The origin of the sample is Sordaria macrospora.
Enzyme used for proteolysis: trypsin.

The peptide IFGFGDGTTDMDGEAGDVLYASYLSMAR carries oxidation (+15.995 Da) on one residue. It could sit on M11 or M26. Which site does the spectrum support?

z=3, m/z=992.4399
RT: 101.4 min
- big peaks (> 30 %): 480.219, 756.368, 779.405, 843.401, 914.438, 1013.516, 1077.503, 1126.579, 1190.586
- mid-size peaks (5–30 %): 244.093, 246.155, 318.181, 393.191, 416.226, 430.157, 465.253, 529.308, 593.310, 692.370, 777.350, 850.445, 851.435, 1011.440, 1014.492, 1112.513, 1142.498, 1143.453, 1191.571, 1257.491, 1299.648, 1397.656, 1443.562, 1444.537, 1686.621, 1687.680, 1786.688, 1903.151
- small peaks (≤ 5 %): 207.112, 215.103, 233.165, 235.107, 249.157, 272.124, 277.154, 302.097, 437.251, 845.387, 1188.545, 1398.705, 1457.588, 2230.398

The modification lies on M26, hence IFGFGDGTTDMDGEAGDVLYASYLSM(ox)AR. y6 at 756.368, y8 at 914.438 and y9 at 1077.503 can be explained by M26 but not by M11.

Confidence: 99%
What each peak is: {"207.112": "int(YA-28)", "215.103": "int(DV)", "233.165": "a2", "235.107": "int(YA)", "244.093": "int(AGD)", "246.155": "y2", "249.157": "int(LY-28)", "272.124": "int(GDV)", "277.154": "int(LY)", "302.097": "int(DGE)", "318.181": "b3", "393.191": "y3", "416.226": "y4-64", "437.251": "a4", "465.253": "b4", "480.219": "y4", "529.308": "y5-64", "593.310": "y5", "692.370": "y6-64", "756.368": "y6", "777.350": "b8-18", "779.405": "y7-64", "843.401": "y7", "850.445": "y8-64", "914.438": "y8", "1011.440": "b10", "1077.503": "y9", "1190.586": "y10", "1443.562": "b14"}